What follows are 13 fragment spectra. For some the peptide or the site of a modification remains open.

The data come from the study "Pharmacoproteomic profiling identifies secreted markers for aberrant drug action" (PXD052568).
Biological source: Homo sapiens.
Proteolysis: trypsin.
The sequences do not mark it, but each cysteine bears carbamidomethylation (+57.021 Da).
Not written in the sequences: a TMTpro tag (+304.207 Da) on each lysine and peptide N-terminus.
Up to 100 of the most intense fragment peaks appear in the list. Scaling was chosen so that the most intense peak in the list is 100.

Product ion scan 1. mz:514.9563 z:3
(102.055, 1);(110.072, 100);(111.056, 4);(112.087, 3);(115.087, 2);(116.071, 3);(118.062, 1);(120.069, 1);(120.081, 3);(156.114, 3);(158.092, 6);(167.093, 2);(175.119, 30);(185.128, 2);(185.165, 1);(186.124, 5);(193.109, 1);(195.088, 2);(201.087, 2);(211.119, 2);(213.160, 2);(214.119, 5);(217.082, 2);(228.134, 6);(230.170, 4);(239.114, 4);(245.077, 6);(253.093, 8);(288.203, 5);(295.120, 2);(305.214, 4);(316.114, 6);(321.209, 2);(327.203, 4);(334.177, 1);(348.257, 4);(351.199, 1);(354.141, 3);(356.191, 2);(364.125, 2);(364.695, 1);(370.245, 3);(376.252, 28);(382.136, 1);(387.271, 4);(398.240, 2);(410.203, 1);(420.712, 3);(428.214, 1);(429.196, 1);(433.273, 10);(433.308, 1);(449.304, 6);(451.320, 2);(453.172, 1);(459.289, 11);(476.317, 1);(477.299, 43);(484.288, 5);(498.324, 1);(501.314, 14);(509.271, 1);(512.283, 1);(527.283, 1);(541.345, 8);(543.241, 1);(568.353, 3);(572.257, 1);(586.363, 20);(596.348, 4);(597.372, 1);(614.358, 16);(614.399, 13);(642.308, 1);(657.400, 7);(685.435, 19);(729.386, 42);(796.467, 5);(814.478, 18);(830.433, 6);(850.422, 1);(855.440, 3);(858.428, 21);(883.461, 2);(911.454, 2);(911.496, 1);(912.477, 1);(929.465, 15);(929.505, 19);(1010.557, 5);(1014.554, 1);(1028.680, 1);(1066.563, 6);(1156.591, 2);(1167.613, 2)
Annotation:
| m/z | ion |
|---|---|
| 175.119 | y1 +R |
| 288.203 | y2 +L |
| 387.271 | y3 +V |
| 501.314 | y4 +N |
| 614.399 | y5 +I |
| 685.435 | y6 +A |
| 814.478 | y7 +E |
| 929.505 | y8 +D |
| 1066.563 | y9 +H |
| 1167.613 | y10 +T |
| 376.252 | b1 +A |
| 477.299 | b2 +T |
| 614.358 | b3 +H |
| 729.386 | b4 +D |
| 858.428 | b5 +E |
| 929.465 | b6 +A |
| 1156.591 | b8 +IN |
| 158.092 | y1-NH3 |
| 370.245 | y3-NH3 |
| 484.288 | y4-NH3 |
| 597.372 | y5-NH3 |
| 796.467 | y7-H2O |
| 911.496 | y8-H2O |
| 912.477 | y8-NH3 |
| 459.289 | b2-H2O |
| 596.348 | b3-H2O |
| 356.191 | b4-H2O^2 |
| 420.712 | b5-H2O^2 |
| 911.454 | b6-H2O |
| 348.257 | a1 |
| 449.304 | a2 |
| 586.363 | a3 |
| 830.433 | a5 |
| 185.128 | int AI |
| 185.165 | int VL-CO |
| 186.124 | int NV-CO |
| 201.087 | int EA |
| 211.119 | int TH-CO |
| 213.160 | int VL |
| 214.119 | int NV |
| 217.082 | int DE-CO |
| 228.134 | int IN |
| 239.114 | int TH |
| 245.077 | int DE |
| 253.093 | int HD |
| 316.114 | int DEA |
| 327.203 | int INV |
| 354.141 | int THD |
| 364.125 | int HDE-H2O |
| 382.136 | int HDE |
| 398.240 | int AINV |
| 428.214 | int EAIN |
| 429.196 | int DEAI |
| 453.172 | int HDEA |
| 102.055 | imm. E |
| 110.072 | imm. H |
| 112.087 | imm. R-NH3 |
| 305.214 | whole tag |
Call: ATHDEAINVLR (prob. 99%)
Modified residues: only the fixed ones
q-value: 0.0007
Precursor neutral mass: 1541.847 Da

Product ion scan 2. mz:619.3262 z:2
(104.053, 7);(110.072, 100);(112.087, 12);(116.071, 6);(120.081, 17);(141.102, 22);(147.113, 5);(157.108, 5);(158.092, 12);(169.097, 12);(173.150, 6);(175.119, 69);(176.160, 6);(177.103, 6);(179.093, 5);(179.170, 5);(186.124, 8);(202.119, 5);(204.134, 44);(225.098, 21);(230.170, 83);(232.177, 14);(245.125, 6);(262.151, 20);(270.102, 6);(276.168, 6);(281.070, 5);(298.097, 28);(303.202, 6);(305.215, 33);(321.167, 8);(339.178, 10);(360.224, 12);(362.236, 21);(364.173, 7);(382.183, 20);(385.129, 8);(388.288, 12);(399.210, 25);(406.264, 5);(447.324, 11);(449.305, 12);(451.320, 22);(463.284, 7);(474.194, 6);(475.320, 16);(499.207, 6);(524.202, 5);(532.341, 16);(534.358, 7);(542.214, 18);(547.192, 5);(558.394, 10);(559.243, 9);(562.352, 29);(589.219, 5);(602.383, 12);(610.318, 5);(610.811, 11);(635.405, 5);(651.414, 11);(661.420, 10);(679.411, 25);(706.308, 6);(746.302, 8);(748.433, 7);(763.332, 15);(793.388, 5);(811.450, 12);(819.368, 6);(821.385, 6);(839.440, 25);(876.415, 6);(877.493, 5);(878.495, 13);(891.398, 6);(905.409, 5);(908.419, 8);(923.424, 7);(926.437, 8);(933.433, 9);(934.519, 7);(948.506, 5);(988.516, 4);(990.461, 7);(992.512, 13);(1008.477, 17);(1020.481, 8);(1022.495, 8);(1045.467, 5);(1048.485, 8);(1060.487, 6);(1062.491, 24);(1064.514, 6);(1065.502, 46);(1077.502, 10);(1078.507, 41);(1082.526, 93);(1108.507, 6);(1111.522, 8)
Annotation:
| m/z | ion |
|---|---|
| 175.119 | y1 +R |
| 262.151 | y2 +S |
| 399.210 | y3 +H |
| 559.243 | y4 +C |
| 706.308 | y5 +F |
| 763.332 | y6 +G |
| 876.415 | y7 +L |
| 362.236 | b1 +G |
| 475.320 | b2 +L |
| 532.341 | b3 +G |
| 679.411 | b4 +F |
| 839.440 | b5 +C |
| 157.108 | y1-H2O |
| 158.092 | y1-NH3 |
| 245.125 | y2-NH3 |
| 382.183 | y3-NH3 |
| 542.214 | y4-NH3 |
| 746.302 | y6-NH3 |
| 447.324 | a2 |
| 651.414 | a4 |
| 811.450 | a5 |
| 610.318 | prec-H2O^2 |
| 610.811 | prec-NH3^2 |
| 385.129 | int CHS |
| 110.072 | imm. H |
| 112.087 | imm. R-NH3 |
| 120.081 | imm. F |
| 305.215 | whole tag |
Call: GLGFCHSR (prob. 99%)
Modified residues: only the fixed ones
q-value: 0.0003
Precursor neutral mass: 1236.638 Da

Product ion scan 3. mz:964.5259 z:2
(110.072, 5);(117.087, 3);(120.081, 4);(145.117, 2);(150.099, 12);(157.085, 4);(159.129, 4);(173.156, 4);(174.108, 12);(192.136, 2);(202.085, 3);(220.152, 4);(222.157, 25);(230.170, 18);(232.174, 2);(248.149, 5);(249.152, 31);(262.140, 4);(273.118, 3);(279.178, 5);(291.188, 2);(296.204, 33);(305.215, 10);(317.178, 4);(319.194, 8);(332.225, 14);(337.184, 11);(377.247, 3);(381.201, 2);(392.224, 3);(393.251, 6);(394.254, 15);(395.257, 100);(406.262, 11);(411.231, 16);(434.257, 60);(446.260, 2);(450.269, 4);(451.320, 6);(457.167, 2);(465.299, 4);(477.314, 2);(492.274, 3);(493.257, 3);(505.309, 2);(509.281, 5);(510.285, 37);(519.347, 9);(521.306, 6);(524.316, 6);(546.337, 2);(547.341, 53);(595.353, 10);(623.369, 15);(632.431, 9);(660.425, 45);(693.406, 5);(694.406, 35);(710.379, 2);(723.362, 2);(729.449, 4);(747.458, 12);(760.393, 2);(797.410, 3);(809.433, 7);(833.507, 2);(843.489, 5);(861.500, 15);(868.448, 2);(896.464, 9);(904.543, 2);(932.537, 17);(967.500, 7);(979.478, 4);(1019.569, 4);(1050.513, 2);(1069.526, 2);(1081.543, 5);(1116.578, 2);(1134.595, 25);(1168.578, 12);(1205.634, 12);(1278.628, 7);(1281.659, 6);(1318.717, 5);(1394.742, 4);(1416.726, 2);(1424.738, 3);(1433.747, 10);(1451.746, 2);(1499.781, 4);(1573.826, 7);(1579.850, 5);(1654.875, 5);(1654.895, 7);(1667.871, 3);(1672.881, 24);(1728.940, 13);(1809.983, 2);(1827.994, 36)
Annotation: no assignments
Call: unidentified
Precursor neutral mass: 1927.037 Da

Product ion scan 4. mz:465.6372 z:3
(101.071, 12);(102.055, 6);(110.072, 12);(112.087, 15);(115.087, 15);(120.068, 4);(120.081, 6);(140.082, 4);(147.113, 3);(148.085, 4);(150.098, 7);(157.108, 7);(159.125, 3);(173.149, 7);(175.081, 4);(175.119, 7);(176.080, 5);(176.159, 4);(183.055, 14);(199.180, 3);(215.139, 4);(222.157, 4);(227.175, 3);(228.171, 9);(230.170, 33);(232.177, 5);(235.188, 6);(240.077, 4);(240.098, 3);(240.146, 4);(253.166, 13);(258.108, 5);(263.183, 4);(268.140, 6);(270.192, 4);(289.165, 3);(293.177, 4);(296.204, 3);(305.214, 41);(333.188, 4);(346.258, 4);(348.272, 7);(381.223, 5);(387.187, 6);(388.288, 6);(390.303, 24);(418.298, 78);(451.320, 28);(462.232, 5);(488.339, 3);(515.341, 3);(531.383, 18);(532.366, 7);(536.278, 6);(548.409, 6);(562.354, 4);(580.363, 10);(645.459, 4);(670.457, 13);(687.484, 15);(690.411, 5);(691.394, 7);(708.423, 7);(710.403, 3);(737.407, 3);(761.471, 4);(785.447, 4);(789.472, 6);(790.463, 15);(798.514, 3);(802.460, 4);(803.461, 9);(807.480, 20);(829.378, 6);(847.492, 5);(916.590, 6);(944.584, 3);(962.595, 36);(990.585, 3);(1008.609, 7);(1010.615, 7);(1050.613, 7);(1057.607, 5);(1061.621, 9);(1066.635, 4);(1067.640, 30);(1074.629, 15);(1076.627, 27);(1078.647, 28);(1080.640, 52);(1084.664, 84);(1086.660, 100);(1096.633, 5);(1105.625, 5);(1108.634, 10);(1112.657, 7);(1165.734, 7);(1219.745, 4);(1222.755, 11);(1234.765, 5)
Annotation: no assignments
Call: unassigned
Precursor neutral mass: 1393.890 Da

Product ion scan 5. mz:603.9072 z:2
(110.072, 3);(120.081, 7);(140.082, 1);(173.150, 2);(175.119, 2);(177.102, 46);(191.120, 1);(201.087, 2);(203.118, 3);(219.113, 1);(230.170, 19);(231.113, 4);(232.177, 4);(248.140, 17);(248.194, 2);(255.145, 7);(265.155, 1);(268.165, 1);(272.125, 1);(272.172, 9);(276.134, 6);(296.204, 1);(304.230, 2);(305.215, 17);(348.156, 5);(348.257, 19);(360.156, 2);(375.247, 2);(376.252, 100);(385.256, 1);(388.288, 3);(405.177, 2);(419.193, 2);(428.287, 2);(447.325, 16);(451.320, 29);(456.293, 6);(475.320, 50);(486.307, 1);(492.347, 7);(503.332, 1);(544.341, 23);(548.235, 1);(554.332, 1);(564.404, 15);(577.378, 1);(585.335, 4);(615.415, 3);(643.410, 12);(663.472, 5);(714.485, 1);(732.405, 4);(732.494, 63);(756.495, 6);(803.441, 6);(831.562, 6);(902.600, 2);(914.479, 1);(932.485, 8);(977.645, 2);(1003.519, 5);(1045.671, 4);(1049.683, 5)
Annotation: no assignments
Call: unassigned
Precursor neutral mass: 1205.800 Da

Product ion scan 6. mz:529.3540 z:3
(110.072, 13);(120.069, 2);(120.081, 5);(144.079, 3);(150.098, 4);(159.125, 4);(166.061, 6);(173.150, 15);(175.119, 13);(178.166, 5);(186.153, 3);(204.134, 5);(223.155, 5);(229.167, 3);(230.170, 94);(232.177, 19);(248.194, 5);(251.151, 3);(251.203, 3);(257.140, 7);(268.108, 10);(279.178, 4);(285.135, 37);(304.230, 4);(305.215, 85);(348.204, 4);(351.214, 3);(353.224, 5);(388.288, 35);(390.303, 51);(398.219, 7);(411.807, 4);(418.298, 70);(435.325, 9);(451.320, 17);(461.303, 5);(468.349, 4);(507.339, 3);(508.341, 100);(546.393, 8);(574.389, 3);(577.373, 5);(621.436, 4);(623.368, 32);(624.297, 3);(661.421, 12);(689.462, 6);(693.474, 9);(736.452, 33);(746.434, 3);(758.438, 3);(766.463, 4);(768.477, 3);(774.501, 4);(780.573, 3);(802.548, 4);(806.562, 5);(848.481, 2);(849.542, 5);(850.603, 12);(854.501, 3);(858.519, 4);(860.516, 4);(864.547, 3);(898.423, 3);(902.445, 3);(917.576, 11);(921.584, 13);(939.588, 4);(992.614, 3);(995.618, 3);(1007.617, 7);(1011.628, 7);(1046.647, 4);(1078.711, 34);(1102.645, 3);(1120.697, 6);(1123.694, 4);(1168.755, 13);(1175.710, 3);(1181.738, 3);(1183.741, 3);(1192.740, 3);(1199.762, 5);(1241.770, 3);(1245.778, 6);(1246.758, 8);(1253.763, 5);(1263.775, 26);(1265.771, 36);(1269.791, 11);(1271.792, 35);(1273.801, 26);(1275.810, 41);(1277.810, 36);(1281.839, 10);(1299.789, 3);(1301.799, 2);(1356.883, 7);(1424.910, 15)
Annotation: no assignments
Call: no confident match
Precursor neutral mass: 1585.040 Da

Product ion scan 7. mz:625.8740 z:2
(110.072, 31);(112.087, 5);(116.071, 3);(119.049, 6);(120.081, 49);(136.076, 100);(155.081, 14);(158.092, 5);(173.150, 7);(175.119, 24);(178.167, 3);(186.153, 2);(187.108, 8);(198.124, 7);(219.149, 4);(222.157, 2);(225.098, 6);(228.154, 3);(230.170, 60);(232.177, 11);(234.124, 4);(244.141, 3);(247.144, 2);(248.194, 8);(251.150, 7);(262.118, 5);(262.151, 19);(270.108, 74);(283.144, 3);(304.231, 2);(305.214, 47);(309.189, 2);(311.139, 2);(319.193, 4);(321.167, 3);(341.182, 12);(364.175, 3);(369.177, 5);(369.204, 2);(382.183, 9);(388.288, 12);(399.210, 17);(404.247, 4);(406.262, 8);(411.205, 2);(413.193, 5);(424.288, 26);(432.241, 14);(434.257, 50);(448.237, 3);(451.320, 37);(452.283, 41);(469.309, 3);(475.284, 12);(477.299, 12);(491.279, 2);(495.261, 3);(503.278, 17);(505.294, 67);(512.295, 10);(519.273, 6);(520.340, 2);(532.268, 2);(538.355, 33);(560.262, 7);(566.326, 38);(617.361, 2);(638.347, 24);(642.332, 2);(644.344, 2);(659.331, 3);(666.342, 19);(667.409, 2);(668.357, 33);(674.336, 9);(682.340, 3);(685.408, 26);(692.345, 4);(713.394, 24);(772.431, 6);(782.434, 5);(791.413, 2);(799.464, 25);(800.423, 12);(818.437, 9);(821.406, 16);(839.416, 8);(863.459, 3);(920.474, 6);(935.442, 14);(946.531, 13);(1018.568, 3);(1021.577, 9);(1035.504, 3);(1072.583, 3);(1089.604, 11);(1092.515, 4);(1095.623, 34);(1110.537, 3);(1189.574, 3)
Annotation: no assignments
Call: unassigned
Precursor neutral mass: 1249.733 Da

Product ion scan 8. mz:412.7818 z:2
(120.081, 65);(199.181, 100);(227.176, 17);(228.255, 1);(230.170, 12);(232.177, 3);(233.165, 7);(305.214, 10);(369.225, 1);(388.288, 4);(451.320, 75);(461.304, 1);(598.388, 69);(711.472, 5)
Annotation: no assignments
Call: unassigned
Precursor neutral mass: 823.549 Da

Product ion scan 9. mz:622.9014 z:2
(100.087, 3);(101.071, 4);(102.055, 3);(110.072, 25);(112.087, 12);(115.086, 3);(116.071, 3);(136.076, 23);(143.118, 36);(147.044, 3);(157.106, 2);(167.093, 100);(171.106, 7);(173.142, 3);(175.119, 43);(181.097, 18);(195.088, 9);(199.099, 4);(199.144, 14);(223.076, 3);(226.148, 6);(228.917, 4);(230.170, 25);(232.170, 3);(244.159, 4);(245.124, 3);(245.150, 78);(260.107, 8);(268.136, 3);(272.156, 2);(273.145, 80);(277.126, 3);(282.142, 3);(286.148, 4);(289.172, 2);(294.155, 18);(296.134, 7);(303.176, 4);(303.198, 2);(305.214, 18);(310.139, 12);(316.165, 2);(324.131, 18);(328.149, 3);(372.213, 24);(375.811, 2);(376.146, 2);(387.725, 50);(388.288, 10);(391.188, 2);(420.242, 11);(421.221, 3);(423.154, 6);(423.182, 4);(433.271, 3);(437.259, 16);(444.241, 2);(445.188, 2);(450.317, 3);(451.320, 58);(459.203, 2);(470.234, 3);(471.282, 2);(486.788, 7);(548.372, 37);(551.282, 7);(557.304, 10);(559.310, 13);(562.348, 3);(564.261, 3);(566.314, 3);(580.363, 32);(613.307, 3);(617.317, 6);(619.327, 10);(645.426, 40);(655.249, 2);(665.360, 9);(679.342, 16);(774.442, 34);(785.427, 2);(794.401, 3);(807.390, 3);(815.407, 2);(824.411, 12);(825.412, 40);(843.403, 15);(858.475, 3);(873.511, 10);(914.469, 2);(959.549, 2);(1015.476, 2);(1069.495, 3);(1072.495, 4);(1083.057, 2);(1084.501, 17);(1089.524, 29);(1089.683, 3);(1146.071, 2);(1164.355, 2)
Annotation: no assignments
Call: unassigned
Precursor neutral mass: 1243.788 Da

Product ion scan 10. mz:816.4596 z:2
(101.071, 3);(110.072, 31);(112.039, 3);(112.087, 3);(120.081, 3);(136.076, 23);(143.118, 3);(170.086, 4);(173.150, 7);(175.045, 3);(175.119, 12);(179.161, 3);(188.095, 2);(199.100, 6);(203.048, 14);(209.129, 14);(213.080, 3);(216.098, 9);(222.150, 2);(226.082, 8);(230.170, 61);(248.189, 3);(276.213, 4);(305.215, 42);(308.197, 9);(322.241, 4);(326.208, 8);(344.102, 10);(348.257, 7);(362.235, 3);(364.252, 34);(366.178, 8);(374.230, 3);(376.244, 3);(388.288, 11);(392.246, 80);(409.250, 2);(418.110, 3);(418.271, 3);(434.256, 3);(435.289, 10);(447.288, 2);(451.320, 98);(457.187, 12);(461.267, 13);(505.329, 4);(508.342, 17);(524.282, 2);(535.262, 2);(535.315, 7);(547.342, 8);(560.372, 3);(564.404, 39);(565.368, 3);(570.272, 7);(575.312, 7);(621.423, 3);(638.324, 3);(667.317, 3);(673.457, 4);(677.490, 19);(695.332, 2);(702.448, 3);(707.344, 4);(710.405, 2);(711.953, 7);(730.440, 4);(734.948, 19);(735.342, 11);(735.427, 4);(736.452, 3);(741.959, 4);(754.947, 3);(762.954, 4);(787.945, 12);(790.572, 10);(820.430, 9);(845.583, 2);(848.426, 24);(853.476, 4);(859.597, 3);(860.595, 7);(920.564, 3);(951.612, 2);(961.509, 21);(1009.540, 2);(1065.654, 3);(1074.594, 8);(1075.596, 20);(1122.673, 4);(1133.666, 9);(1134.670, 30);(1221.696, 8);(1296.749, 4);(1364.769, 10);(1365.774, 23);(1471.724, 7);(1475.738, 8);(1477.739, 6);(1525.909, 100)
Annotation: no assignments
Call: no reliable match
Precursor neutral mass: 1630.905 Da

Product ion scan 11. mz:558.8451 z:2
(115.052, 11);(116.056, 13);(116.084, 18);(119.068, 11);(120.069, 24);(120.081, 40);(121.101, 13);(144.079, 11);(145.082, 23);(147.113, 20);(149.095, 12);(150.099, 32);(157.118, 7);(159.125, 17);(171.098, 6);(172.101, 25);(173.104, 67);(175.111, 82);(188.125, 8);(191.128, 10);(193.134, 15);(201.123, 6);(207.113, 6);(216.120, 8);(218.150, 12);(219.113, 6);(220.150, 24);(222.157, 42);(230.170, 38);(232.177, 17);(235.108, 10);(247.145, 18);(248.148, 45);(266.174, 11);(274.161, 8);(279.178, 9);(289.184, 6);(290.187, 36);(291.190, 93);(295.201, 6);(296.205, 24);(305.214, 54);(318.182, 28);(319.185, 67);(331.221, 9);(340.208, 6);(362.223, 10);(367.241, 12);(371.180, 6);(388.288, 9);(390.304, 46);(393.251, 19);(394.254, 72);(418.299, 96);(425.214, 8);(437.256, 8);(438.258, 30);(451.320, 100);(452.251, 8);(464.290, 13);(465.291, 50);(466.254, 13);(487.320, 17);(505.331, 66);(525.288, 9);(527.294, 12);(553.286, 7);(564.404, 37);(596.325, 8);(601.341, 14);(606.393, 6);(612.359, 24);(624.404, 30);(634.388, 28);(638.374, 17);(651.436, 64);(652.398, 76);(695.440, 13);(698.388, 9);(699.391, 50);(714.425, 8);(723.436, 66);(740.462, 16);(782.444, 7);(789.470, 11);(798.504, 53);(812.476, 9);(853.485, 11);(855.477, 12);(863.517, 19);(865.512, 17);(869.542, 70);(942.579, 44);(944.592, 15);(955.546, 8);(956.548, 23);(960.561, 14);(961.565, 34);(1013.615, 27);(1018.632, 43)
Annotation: no assignments
Call: unidentified
Precursor neutral mass: 1115.676 Da

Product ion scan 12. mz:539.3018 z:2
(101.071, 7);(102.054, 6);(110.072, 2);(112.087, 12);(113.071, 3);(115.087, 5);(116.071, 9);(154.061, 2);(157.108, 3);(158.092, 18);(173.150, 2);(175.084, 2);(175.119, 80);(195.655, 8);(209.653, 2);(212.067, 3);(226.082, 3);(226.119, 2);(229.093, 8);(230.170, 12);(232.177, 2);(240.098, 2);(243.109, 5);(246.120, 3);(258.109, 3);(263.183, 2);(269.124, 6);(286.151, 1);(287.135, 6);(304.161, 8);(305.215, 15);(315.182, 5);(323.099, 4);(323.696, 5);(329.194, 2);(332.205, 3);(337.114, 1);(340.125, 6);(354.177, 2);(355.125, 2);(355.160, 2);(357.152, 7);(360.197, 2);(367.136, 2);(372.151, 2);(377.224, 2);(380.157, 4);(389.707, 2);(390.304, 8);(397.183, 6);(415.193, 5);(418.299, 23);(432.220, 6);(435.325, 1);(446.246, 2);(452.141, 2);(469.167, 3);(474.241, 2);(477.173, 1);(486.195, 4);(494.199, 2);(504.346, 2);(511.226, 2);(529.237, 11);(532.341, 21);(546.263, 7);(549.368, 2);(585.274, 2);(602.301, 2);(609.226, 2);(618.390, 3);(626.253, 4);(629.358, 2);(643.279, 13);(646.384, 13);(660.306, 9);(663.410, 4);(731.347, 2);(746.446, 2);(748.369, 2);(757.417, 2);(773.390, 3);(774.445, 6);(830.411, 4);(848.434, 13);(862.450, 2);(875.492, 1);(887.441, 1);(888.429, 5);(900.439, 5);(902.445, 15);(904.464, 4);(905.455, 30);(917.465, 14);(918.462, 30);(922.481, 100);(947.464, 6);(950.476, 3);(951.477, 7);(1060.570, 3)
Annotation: no assignments
Call: no peptide assigned
Precursor neutral mass: 1076.589 Da

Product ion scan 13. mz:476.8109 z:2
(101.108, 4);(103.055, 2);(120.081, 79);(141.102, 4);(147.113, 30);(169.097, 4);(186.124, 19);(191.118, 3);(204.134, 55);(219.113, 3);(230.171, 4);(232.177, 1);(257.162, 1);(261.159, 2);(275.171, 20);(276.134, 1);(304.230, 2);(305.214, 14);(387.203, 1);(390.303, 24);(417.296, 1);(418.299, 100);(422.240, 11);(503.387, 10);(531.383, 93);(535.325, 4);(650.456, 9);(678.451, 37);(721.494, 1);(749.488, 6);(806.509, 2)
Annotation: no assignments
Call: unknown
Precursor neutral mass: 951.607 Da